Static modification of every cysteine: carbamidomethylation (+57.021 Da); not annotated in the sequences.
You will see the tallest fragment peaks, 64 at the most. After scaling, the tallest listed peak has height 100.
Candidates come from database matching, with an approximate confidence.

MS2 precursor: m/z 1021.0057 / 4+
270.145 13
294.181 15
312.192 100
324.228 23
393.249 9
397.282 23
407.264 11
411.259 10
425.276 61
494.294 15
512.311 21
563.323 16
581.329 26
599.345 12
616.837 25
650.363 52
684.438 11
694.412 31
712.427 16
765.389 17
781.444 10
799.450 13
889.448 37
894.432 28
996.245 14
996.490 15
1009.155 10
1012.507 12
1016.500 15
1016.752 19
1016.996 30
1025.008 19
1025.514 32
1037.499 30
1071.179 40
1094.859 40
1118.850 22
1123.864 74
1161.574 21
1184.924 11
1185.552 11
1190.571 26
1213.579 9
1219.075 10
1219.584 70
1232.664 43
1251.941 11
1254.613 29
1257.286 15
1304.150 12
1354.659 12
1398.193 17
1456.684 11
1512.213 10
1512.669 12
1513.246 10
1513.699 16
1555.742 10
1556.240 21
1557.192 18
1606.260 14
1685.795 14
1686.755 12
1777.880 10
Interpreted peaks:
| m/z | ion |
|---|---|
| 563.323 | y4 |
| 650.363 | y5 +S |
| 765.389 | y6 +D |
| 894.432 | y7 +E |
| 1232.664 | y10 +PIK |
| 616.837 | y10²⁺ |
| 1777.880 | y15 |
| 889.448 | y15²⁺ |
| 1025.008 | y17²⁺ +RN[Deamidated] |
| 1219.075 | y20²⁺ +CID |
| 1254.613 | y21²⁺ +A |
| 1304.150 | y22²⁺ +V |
| 1354.659 | y23²⁺ +T |
| 1398.193 | y24²⁺ +S |
| 1512.213 | y26²⁺ +NN |
| 1555.742 | y27²⁺ +S |
| 1037.499 | y27³⁺ |
| 1606.260 | y28²⁺ +T |
| 1071.179 | y28³⁺ |
| 1094.859 | y29³⁺ +A |
| 1123.864 | y30³⁺ +S |
| 1161.574 | y31³⁺ +L |
| 1190.571 | y32³⁺ +S |
| 1219.584 | y33³⁺ +S |
| 1257.286 | y34³⁺ +L |
| 312.192 | b3 +TPL |
| 425.276 | b4 +L |
| 512.311 | b5 +S |
| 599.345 | b6 +S |
| 712.427 | b7 +L |
| 799.450 | b8 +S |
| 294.181 | b3-H2O |
| 407.264 | b4-H2O |
| 494.294 | b5-H2O |
| 581.329 | b6-H2O |
| 694.412 | b7-H2O |
| 781.444 | b8-H2O |
| 397.282 | a4 |
| 1016.500 | p-H2O⁴⁺ |
| 1016.752 | p-NH3⁴⁺ |
| 324.228 | int. PLL |
| 411.259 | int. PLLS |
| 1016.996 | p-NH3⁴⁺ 13C |
| 1025.514 | y17²⁺ 13C |
| 1556.240 | y27²⁺ 13C |
Peptide: TPLLSSLSATSNNSTVACIDRN[Deamidated]GLQSCPIKEDSFLQR
Conf.: very high, 98%
Mass error: +1.1 ppm
Protein: Epidermal growth factor receptor (EGFR, P00533)
Protein positions: 1032-1068
Neutral mass: 4079.994 Da
Residues the ladder does not order: T1-L3, C18-D20, R21-N22, G23-C27, P28-K30, F34-R37

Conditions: Organism(s): Homo sapiens. Conditions of this sample: material: cells; genotype: EGFR Y998A; extract: EGFR immunoprecipitate; method: AP-MS, Q Exactive. The enzyme used for digestion was trypsin. Ions fragmented via HCD.